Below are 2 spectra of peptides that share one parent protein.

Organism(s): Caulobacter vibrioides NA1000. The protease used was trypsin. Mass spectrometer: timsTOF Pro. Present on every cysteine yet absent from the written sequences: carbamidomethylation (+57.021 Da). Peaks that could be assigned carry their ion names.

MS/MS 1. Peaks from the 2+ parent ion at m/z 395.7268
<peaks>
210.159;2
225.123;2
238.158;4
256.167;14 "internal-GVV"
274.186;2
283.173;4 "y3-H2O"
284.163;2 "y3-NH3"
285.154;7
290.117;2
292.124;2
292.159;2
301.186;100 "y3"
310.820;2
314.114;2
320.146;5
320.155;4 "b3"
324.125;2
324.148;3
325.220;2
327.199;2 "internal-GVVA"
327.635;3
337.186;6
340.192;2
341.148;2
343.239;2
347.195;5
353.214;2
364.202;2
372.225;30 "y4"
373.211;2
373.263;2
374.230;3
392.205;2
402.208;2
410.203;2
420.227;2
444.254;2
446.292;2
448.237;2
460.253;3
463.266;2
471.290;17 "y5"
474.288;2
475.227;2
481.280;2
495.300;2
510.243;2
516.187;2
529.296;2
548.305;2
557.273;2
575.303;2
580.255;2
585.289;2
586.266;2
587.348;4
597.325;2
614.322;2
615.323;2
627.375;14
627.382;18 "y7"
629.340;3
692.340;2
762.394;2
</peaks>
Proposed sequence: YGVVAPGK (confidence 0.95)

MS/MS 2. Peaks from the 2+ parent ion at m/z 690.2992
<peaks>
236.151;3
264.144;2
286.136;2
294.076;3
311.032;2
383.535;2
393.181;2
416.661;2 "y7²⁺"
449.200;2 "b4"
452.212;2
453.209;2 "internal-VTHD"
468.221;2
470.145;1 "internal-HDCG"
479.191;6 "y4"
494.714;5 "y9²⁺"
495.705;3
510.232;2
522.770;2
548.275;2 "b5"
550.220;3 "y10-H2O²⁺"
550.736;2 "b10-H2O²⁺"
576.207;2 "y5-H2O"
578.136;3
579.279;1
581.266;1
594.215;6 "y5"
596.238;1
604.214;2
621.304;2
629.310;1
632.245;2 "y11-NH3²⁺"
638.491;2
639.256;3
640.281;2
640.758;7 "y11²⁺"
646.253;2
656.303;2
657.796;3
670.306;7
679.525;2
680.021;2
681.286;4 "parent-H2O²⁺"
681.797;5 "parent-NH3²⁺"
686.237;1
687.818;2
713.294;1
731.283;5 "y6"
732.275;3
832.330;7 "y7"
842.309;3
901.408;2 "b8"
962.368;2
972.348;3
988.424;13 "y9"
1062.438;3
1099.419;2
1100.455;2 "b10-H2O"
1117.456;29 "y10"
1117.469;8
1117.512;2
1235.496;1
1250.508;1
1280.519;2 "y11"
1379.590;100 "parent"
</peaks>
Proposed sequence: VYEGVTHDCGDK (confidence 0.99)

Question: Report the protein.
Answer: UTP--glucose-1-phosphate uridylyltransferase (CCNA_03752, A0A0H3CCD6).

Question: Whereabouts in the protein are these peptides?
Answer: YGVVAPGK (179-186), VYEGVTHDCGDK (256-267).

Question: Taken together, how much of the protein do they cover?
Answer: Sequence coverage: 20/298 residues, 7%.